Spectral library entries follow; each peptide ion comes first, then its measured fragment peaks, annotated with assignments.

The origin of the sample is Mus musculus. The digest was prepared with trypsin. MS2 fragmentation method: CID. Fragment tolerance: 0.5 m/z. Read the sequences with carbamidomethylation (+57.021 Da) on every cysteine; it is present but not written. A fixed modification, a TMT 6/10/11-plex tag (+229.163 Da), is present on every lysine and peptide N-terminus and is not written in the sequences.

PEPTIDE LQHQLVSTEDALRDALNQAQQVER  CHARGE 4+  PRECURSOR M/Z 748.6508
304.34, 0.054
313.29, 0.084
354.94, 0.050
368.87, 0.652 b4²⁺
403.26, 0.046 y3
411.36, 0.086
424.79, 0.044
425.46, 0.664 b5²⁺
460.95, 0.146
466.37, 0.045
471.26, 0.102 b2
474.96, 0.525 b6²⁺
509.23, 0.068
518.32, 0.089 b7²⁺
531.20, 0.049 y4
551.05, 0.048
559.98, 0.055
580.55, 0.048
608.29, 0.306 b3
612.68, 0.119 b14³⁺
636.51, 0.321 b15³⁺ or y11²⁺
659.20, 0.205 y5
660.22, 0.061 y5 M+1
673.98, 0.101
691.07, 0.103 b10²⁺
712.19, 0.189 b17³⁺ or y6-H2O
714.28, 0.090 y12²⁺
722.66, 0.055
727.65, 0.063
730.27, 0.146 y6
731.21, 0.083 y6 M+1
735.56, 0.072
739.97, 0.536
754.96, 0.214 b18³⁺
771.36, 0.042
772.87, 0.088
778.36, 0.260
789.48, 0.098
806.52, 0.159 y14²⁺
821.55, 0.055
856.04, 0.051
858.42, 0.071 y7
864.02, 0.226 y15²⁺ or b21³⁺
897.13, 0.130
918.47, 0.045 b14²⁺
920.14, 0.055
928.70, 0.158 y16²⁺
939.89, 0.115 b23³⁺
954.36, 0.251 y8-H2O or b15²⁺
970.51, 0.055
972.24, 0.088 y8
973.19, 0.042 y8 M+1
979.22, 0.212 y17²⁺
1010.88, 0.248 b16²⁺
1014.33, 0.115
1022.18, 0.355 y18²⁺
1023.03, 0.909
1063.55, 0.088
1067.32, 0.042
1067.97, 0.074
1068.59, 0.061
1072.37, 1.000 y19²⁺
1128.92, 0.564 y20²⁺
1167.57, 0.058
Certainty: near certain, 99%

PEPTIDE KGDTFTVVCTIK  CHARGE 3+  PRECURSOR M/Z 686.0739
344.26, 0.032
376.13, 0.325 y1
377.22, 0.029 y1 M+1
380.24, 0.348 b3²⁺
380.89, 0.035
430.77, 0.041 b4²⁺
489.23, 0.273 y2
490.30, 0.068 y2 M+1
504.24, 0.066 b5²⁺
532.62, 0.047
540.66, 0.040
545.87, 0.098 b6-H2O²⁺
554.77, 0.282 b6²⁺
582.17, 0.039
590.31, 0.410 y3
591.37, 0.029 y3 M+1
595.34, 0.231 b7-H2O²⁺
604.35, 0.867 b7²⁺
632.05, 0.038
639.60, 0.037
641.24, 0.039
644.78, 0.047 b8-H2O²⁺
647.33, 0.029
649.64, 0.129 y9²⁺
650.82, 0.087
652.99, 0.029
653.85, 1.000 b8²⁺
655.72, 0.055
659.05, 0.076
659.84, 0.063
665.05, 0.066
666.38, 0.035
667.99, 0.054
670.13, 0.045
671.33, 0.142
674.09, 0.063
675.35, 0.077
677.19, 0.081
680.02, 0.407 parent-H2O³⁺
688.37, 0.042
719.72, 0.103
733.81, 0.415 b9²⁺
738.80, 0.075
750.27, 0.530 y4
751.32, 0.111 y4 M+1
762.42, 0.030
775.48, 0.162 b10-H2O²⁺
784.42, 0.227 b10²⁺
831.95, 0.121 b11-H2O²⁺
840.63, 0.081 b11²⁺
841.23, 0.074
849.47, 0.391 y5
940.99, 0.033
948.31, 0.081
949.60, 0.178
950.53, 0.104
951.43, 0.090
978.41, 0.030
1007.26, 0.029
1049.48, 0.047 y7
1207.55, 0.050 b7
1297.51, 0.081 y9
1298.59, 0.049 y9 M+1
1306.58, 0.034 b8
Certainty: near certain, 99%

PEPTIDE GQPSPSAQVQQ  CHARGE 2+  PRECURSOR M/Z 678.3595
223.23, 0.016
228.20, 0.037
230.35, 0.023
240.19, 0.033
241.19, 0.022
257.21, 0.125 y2-H2O
258.19, 0.099
275.21, 0.198 y2
287.25, 0.016 b1
331.27, 0.021
356.20, 0.026 y3-H2O
357.19, 0.017
359.29, 0.097
374.23, 0.142 y3
376.33, 0.031
387.38, 0.014
415.32, 0.329 b2
427.61, 0.018
430.22, 0.015
444.31, 0.024
472.32, 0.103
484.29, 0.025
485.17, 0.018
491.72, 0.102
492.49, 0.019
502.24, 0.279 y4
503.23, 0.021 y4 M+1
531.29, 0.018
541.35, 0.625
549.92, 0.030
559.31, 0.186
573.25, 0.061 y5
577.22, 0.046
596.47, 0.038
598.41, 0.016
599.37, 0.452 b4
605.37, 0.279
611.24, 0.047
614.23, 0.029
616.42, 0.083
626.06, 0.027
634.26, 0.037
643.22, 0.242
646.36, 0.039
648.04, 0.021
650.31, 0.017
652.07, 0.024
660.47, 0.158 y6
667.22, 0.015
669.43, 0.382 parent-H2O²⁺
670.39, 0.022
739.88, 0.027
757.35, 0.378 y7
783.37, 0.086 b6
795.48, 0.026
853.81, 0.022
854.44, 0.397 b7
923.30, 0.016
924.34, 0.017
941.39, 0.262 y9
942.48, 0.027 y9 M+1
982.56, 0.443 b8
1081.62, 1.000 b9
1209.64, 0.418 b10
Certainty: near certain, 99%

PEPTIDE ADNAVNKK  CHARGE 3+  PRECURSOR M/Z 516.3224
230.20, 0.049
301.36, 0.020
363.85, 0.041
367.29, 0.016
376.35, 0.038 y1
407.45, 0.017
411.30, 0.011
415.33, 0.020
416.27, 0.102 b2
417.18, 0.014 b2 M+1
424.45, 0.037 y3²⁺
430.23, 0.012
441.61, 0.011
463.85, 0.021
465.02, 0.012
467.70, 0.011
473.76, 0.029 y4²⁺
481.08, 0.021
481.81, 0.020
490.11, 0.019
495.22, 0.025
498.23, 0.018
499.66, 0.014
501.65, 0.010
505.09, 0.017
507.49, 0.043
509.31, 0.023 y5²⁺
510.56, 0.200 parent-H2O³⁺
511.91, 0.013
530.19, 0.012
558.02, 0.017
566.35, 0.228 y6²⁺
572.33, 0.011
586.15, 0.020
586.90, 0.018
595.37, 0.034
601.29, 0.023 b4
602.27, 0.013
613.30, 0.021
614.57, 0.010
623.89, 0.057 y7²⁺
659.29, 0.076
659.99, 0.022
686.45, 0.036
687.74, 0.074
694.75, 0.160
696.26, 1.000
700.76, 0.055
734.34, 0.012
821.19, 0.011
847.51, 0.013
873.45, 0.010
Certainty: near certain, 99%

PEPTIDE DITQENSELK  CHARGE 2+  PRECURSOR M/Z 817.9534
230.32, 0.018
273.33, 0.032
345.32, 0.297 b1
376.38, 0.219 y1
430.37, 0.076 a2
458.30, 0.180 b2
489.39, 0.304 y2
490.31, 0.021 y2 M+1
515.27, 0.040
531.32, 0.018 a3
541.33, 0.025 b3-H2O
559.35, 0.149 b3
576.33, 0.019
600.40, 0.020 y3-H2O
618.41, 0.076 y3
643.33, 0.031
656.27, 0.029
659.45, 0.037 a4
669.36, 0.049 b4-H2O
687.38, 0.218 b4
688.32, 0.023 b4 M+1
705.45, 0.142 y4
739.22, 0.076
740.53, 0.067
742.98, 0.026
757.44, 0.031
772.83, 0.025
782.68, 0.036
785.60, 0.083
787.20, 0.053
788.38, 0.098
791.47, 0.032
793.74, 0.021
795.83, 0.170
798.38, 0.020 b5-H2O
800.24, 0.122
802.57, 0.124 y5-NH3
809.24, 1.000 parent-H2O²⁺
856.71, 0.030
930.60, 0.191 b6
948.60, 0.237 y6
1017.48, 0.069 b7
1058.44, 0.020
1059.59, 0.057 y7-NH3
1076.74, 0.168 y7
1118.59, 0.032 a8
1128.49, 0.043
1129.48, 0.021
1146.70, 0.328 b8
1160.63, 0.018 y8-NH3
1177.79, 0.390 y8
1259.77, 0.245 b9
1277.64, 0.043
1290.88, 0.202 y9
1405.92, 0.115
1459.77, 0.035
1460.69, 0.028
1461.67, 0.019
1462.72, 0.033
1476.77, 0.108
1477.73, 0.223
1478.73, 0.107
1479.77, 0.161
1480.91, 0.208
Certainty: near certain, 99%

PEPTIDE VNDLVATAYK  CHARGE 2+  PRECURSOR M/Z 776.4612
230.09, 0.124
343.15, 0.158
376.14, 0.160 y1
443.21, 0.102 b2
456.13, 0.088
539.16, 0.258 y2
558.05, 0.908 b3
559.04, 0.109 b3 M+1
564.82, 0.087
610.21, 0.209 y3
635.01, 0.103
656.04, 0.138
656.83, 0.102
671.22, 0.308 b4
697.64, 0.107
711.09, 0.289 y4
712.09, 0.093 y4 M+1
720.58, 0.107
721.49, 0.092
733.51, 0.090
734.37, 0.087
741.25, 0.193
741.88, 0.248
750.09, 0.169
753.91, 0.123
755.21, 0.299
758.84, 0.286
760.33, 0.115
764.20, 0.112 y5-H2O
767.53, 0.607 parent-H2O²⁺
770.40, 1.000 b5
782.20, 0.347 y5
798.60, 0.107
816.95, 0.104
828.79, 0.105
841.20, 0.226 b6
881.22, 0.236 y6
882.19, 0.090 y6 M+1
887.50, 0.140
891.13, 0.078
936.42, 0.506
942.18, 0.141 b7
976.64, 0.093
980.28, 0.152
992.60, 0.301
993.26, 0.295
994.36, 0.829 y7
995.42, 0.311 y7 M+1
1013.11, 0.110
1016.29, 0.308
1017.29, 0.089
1049.58, 0.152
1076.54, 0.198
1077.67, 0.151
1078.46, 0.084
1085.10, 0.623
1086.08, 0.400
1086.96, 0.588
1176.40, 0.108 b9
1200.37, 0.099
1223.33, 0.178 y9
1393.49, 0.096
1394.47, 0.145
1397.43, 0.107
Certainty: near certain, 99%